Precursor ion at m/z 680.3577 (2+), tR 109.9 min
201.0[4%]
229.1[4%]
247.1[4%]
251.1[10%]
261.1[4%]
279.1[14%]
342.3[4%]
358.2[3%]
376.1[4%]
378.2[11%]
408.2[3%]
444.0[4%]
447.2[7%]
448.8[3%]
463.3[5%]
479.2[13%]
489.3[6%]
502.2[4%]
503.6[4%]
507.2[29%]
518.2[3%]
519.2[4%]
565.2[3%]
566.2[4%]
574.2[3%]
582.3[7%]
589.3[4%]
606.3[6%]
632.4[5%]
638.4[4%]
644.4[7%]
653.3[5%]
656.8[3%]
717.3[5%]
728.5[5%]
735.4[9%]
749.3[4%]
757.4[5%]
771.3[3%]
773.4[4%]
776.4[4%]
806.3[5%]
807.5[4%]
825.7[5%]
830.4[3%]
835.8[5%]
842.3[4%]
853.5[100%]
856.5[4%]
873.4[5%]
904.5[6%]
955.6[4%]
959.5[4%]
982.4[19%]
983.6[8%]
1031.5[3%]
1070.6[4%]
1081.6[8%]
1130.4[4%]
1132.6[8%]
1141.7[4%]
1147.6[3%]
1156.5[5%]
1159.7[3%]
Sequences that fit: {"MFVEPPSTLNPK": 0.90}
Modified residues: none; Matched intensity: 48%; From protein: Synaptobrevin family protein (CGC20_22180, A0A3Q8IE03); Position in protein: 115-126; Observed mass: 1358.701 Da; Residues whose order the peaks leave open: M1-F2, P5-L9, N10-K12
Fragment ions:
358.2 y3
853.5 y8
982.4 y9
1081.6 y10
279.1 b2
378.2 b3
507.2 b4
261.1 b2-H2O
489.3 b4-H2O
251.1 a2
479.2 a4

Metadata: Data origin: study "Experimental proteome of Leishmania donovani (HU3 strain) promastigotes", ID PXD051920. Species of origin: Leishmania donovani. Deep proteome profiling of Leishmania donovani HU3 promastigotes used for proteogenomic re-annotation of the genome, including new protein-coding genes, N-terminal extensions and post-translational modifications. A single cultured sample was digested by different procedures (S-Trap or in-gel, trypsin or chymotrypsin) and analysed by LC-MS/MS; there are no experimental groups. Sample details: strain: HU3; material: promastigote cells; time: mid-logarithmic growth phase; medium: RPMI with 10% fetal bovine serum and hemin. Enzymatic digestion was performed using trypsin. The data come from LTQ Orbitrap Velos. Low-resolution MS/MS; allow 0.5 m/z on fragment masses.